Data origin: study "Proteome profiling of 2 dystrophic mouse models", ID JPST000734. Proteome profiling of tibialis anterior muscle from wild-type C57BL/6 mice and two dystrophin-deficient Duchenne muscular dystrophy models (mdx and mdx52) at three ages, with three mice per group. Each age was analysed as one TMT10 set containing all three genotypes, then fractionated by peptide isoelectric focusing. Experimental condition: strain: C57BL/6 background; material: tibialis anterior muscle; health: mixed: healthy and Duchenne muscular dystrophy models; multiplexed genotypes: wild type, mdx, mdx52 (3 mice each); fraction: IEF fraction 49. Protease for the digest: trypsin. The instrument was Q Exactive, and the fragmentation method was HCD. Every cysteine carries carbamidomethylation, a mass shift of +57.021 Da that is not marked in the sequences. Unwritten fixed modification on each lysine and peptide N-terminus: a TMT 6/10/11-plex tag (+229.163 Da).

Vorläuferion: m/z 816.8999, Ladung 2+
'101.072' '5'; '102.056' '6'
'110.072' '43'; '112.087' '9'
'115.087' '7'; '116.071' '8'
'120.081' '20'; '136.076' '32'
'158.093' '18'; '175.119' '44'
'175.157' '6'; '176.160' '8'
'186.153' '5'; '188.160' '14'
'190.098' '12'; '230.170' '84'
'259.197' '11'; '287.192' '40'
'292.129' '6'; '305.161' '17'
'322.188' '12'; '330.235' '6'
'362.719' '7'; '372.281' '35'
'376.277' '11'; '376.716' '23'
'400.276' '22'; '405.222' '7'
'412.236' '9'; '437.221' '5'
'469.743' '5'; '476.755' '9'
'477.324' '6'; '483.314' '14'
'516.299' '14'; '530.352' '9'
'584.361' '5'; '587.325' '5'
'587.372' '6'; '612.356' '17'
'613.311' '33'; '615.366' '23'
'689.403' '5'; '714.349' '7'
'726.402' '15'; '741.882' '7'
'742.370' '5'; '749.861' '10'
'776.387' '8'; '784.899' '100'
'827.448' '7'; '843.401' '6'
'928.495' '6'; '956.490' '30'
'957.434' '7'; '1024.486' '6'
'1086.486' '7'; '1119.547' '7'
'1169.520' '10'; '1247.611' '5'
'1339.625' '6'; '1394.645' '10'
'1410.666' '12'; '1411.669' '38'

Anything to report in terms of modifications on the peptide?
Yes, it carries oxidation on M3.

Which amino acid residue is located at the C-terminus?
It is arginine (R).

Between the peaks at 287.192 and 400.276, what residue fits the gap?
Delta = 113.084; match: leucine or isoleucine (L/I) (residue mass 113.084).

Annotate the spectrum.
101.072 imm(Q), 102.056 imm(E), 112.087 imm(R-NH3), 120.081 imm(F), 136.076 imm(Y), 158.093 y1-NH3, 175.119 y1, 230.170 whole tag, 259.197 a1, 287.192 b1, 305.161 y2-NH3, 322.188 y2, 372.281 a2, 400.276 b2, 483.314 b3-CH4SO, 612.356 b4-CH4SO, 613.311 y4, 726.402 b5-CH4SO, 784.899 precursor-CH4SO++, 827.448 b6-CH4SO, 843.401 y6, 956.490 b7-CH4SO, 1086.486 y8, 1119.547 b8-CH4SO, 1169.520 y9-CH4SO, 1247.611 b9-CH4SO

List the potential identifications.
GLM(+15.99)ENTEYQFR
Confidence in the match: very strong, 99%

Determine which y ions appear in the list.
y1, y2, y4, y6 and y8.

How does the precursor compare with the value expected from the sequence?
Expected m/z 816.8981; deviation +2.2 ppm.

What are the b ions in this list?
b1 and b2.